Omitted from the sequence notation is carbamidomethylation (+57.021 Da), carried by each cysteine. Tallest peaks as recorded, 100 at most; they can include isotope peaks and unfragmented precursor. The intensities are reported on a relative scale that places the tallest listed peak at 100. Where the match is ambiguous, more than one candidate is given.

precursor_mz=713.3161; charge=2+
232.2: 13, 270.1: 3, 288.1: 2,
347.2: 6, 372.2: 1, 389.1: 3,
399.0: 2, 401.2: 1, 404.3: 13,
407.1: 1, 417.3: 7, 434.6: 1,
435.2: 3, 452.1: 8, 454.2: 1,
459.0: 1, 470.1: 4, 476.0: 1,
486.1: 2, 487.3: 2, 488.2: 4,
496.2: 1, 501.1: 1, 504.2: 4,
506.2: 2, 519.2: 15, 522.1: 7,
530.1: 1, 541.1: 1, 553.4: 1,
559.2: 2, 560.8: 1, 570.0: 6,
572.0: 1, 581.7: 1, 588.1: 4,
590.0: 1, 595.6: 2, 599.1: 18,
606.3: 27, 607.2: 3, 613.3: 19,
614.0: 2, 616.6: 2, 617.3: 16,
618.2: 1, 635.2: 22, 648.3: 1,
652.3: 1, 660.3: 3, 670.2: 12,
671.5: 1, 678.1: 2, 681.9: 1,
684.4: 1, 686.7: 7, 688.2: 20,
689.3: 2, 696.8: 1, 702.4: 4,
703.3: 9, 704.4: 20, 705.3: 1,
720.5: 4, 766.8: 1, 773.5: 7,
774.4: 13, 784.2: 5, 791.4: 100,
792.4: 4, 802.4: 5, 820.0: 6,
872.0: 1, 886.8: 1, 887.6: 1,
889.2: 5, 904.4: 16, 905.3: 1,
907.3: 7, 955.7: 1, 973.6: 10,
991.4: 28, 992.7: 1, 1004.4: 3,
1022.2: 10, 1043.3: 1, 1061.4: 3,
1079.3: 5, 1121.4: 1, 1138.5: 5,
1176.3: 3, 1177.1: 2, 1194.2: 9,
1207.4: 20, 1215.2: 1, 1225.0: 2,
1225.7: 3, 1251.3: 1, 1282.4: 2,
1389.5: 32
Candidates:
* AESFSIANSDGN(deam)GR, probability 99%
Mods: deamidation on N12
Formula: C57H88N18O25
Monoisotopic mass: 1424.6168 Da
Bonds covered: 10 of 13
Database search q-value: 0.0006
Protein match: Uncharacterized protein (NPIL_72661, A0A8X6MMH5)
Location: 830-843
Stretches of unproven order: A1-E2, A7-N8, G13-R14
Ion assignments: 232.2 y2, 270.1 b3-18, 347.2 y3, 404.3 y4, 417.3 b4-18, 435.2 b4, 504.2 b5-18, 519.2 y5, 522.1 b5, 570.0 y11^2, 588.1 y6-18, 606.3 y6, 613.3 y12^2, 617.3 b6-18, 618.2 b6-18+i, 635.2 b6, 688.2 b7-18, 689.3 b7-18+i, 702.4 y7-18, 703.3 y7-17, 704.4 precursor-18^2, 774.4 y8-17, 791.4 y8, 802.4 b8-18, 904.4 y9, 905.3 y9+i, 907.3 b9, 991.4 y10, 1004.4 b10-18, 1022.2 b10, 1061.4 b11-18, 1079.3 b11, 1138.5 y11, 1207.4 y12-18

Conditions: The sample material stems from Nephila pilipes. Recorded for this sample: material: dragline silk. The enzyme used for digestion was trypsin. Source instrument: LTQ Orbitrap. Fragment tolerance: 0.5 m/z.